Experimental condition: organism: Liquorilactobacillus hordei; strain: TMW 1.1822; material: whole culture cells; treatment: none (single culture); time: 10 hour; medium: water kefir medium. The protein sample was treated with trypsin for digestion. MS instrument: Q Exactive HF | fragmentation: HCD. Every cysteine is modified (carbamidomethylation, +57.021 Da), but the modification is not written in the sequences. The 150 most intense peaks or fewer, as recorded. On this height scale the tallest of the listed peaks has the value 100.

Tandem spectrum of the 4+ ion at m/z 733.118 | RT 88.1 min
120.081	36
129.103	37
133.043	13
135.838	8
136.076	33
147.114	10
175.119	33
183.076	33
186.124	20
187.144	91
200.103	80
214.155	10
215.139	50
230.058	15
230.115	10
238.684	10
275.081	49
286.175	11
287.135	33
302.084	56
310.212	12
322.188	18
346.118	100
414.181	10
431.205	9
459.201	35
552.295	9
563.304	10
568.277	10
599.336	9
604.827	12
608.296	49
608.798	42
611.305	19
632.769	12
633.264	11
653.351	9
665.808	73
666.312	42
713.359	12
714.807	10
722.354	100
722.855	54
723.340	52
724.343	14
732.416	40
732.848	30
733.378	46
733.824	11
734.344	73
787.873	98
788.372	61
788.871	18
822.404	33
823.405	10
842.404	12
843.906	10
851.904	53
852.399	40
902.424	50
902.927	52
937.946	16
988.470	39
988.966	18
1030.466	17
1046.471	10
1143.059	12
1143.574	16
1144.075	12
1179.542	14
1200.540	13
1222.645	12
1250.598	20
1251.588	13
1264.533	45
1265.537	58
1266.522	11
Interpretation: CNAIGKPVITATQMLDSMQENPRPTR at M+1
Estimated confidence: secure, 99%
Mods: only the fixed ones
Elemental formula: C121H206N38O40S3
Calculated monoisotopic mass: 2927.4416 Da
Matched intensity: 55%
Bond coverage: 13 of 25
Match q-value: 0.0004
Source protein: Pyruvate kinase (BSQ49_06445, A0A3Q8CXL4)
Location: 268-293
Species: Liquorilactobacillus hordei
Measured neutral mass: 2928.443 Da (M+1 peak)
Order not fixed by the main ion series: C1-N2, G5-K6, P7-I9, S17-T25
What each peak is:
- a1, 133.04
- y1, 175.12
- internal GK, 186.12
- internal IT-CO, 187.14
- internal IT, 215.14
- internal TQ, 230.12
- b2, 275.08
- internal ITA, 286.18
- internal PVI, 310.21
- b3, 346.12
- a4, 431.21
- b4, 459.20
- b11++, 563.30
- y14+++, 568.28
- b12-H2O++, 604.83
- y10++, 608.30
- y10++ isotope, 608.80
- y11++, 665.81
- y11++ isotope, 666.31
- y12++, 722.35
- y12++ isotope, 722.86
- y13++, 787.87
- y13++ isotope, 788.37
- y13++ 2nd isotope, 788.87
- y14++, 851.90
- y14++ isotope, 852.40
- y15++, 902.42
- y15++ isotope, 902.93
- y16++, 937.95
- y17++, 988.47
- y17++ isotope, 988.97
- y20++, 1143.06